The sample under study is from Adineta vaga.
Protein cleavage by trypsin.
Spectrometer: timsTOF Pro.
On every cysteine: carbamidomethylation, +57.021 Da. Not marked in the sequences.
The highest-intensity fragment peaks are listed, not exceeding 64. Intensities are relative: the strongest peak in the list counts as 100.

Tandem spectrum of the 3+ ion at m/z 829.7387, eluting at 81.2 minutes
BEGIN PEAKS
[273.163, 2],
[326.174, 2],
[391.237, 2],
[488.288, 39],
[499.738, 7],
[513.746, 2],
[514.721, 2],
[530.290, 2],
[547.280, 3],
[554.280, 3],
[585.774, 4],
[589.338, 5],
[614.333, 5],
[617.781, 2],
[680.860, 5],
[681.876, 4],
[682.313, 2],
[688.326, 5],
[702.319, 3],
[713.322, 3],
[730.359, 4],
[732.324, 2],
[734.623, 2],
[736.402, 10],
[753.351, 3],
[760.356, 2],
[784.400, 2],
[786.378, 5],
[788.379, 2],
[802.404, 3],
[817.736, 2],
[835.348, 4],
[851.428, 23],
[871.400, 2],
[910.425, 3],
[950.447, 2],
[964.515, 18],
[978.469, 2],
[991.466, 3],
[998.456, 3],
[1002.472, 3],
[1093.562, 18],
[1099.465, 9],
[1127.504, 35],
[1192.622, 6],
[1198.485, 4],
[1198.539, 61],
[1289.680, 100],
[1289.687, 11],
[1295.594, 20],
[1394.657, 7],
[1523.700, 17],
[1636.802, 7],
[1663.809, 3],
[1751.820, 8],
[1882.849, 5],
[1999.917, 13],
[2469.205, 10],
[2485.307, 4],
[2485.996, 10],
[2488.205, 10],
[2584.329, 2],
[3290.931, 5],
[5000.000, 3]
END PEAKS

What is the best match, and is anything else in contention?
IAYHMNGPDQAPVEIDFTPPFK
ID confidence: firm, 99%

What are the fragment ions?
m/z 326.17: int. PVE
m/z 391.24: y3
m/z 488.29: y4
m/z 547.28: y9++
m/z 554.28: int. PVEID
m/z 589.34: y5
m/z 680.86: y12++
m/z 736.40: y6
m/z 753.35: b14-H2O++
m/z 802.40: y14++
m/z 851.43: y7
m/z 964.52: y8
m/z 991.47: b18-H2O++
m/z 1093.56: y9
m/z 1127.50: b10
m/z 1192.62: y10
m/z 1198.54: b11
m/z 1289.68: y11
m/z 1295.59: b12
m/z 1394.66: b13
m/z 1523.70: b14
m/z 1636.80: b15
m/z 1751.82: b16
m/z 1999.92: b18

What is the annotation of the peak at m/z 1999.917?
What appears at m/z 1999.917 is b18, namely the first 18 residues (IAYHMNGPDQAPVEIDFT), charge 1+.

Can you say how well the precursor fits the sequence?
The m/z calculates to 829.7386, so the error is +0.1 ppm.